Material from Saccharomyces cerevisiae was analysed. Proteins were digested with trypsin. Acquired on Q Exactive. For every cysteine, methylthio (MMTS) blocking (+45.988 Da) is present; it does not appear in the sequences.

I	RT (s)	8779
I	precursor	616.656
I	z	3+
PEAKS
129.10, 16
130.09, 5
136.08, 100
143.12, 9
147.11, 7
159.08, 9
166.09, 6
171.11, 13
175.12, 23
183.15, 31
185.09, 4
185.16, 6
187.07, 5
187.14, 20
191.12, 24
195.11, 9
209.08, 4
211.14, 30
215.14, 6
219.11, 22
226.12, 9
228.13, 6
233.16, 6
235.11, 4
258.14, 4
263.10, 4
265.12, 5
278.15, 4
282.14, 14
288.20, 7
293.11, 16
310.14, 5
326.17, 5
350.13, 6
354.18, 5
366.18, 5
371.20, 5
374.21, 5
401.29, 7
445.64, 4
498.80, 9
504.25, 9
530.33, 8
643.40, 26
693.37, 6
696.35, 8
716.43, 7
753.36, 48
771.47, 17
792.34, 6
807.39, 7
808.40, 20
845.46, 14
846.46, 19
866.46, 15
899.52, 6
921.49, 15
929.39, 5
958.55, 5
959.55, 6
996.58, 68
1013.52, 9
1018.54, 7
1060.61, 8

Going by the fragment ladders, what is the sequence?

A precursor at m/z 616.656 with charge 3+ means a neutral mass of 1846.946 Da.

y ions read from the C-terminal end; the starting point is water plus a proton (19.018):
y1 175.12: +156.10 = R
y2 288.20: +113.08 = L/I
y3 401.29: +113.09 = L/I
y4 530.33: +129.04 = E
y5 643.40: +113.07 = L/I
y6 771.47: +128.07 = Q
y7 899.52: +128.05 = Q
y8 996.58: +97.06 = P
Mass difference, last y ion to MH+: 851.37 = a stretch of undetermined residues

b series from the N-terminal end, starting value H+ (1.007):
b(n) 187.07: +186.06 = a gap that could be W, or A + D, or E + G
b(n) 350.13: +163.06 = Y

From b 350.13, y 996.58 and the neutral mass: 502.25 = a stretch of undetermined residues

Putting the steps together: {186.06}Y{502.25}PQQLELLR. This is not a full sequence. L is written for L/I.

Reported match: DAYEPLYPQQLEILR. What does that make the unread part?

Gap 186.06 -> DA (186.064)
Gap 502.25 -> EPLY (502.243)
Peptide mass: 1846.947 Da (calculated).

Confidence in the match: 99%
Peak labels: 136.08 is imm(Y), 159.08 is a2, 175.12 is y1, 187.07 is b2, 288.20 is y2, 350.13 is b3, 354.18 is int PQQ, 374.21 is int PLY, 401.29 is y3, 498.80 is y8(2+), 530.33 is y4, 643.40 is y5, 771.47 is y6, 899.52 is y7, 996.58 is y8
Another precursor seems to contribute: AFFLGYMINR/2 at m/z 616.32, with 219.11 is b2, 366.18 is b3, 696.35 is y5, 753.36 is y6, 866.46 is y7, 1013.52 is y8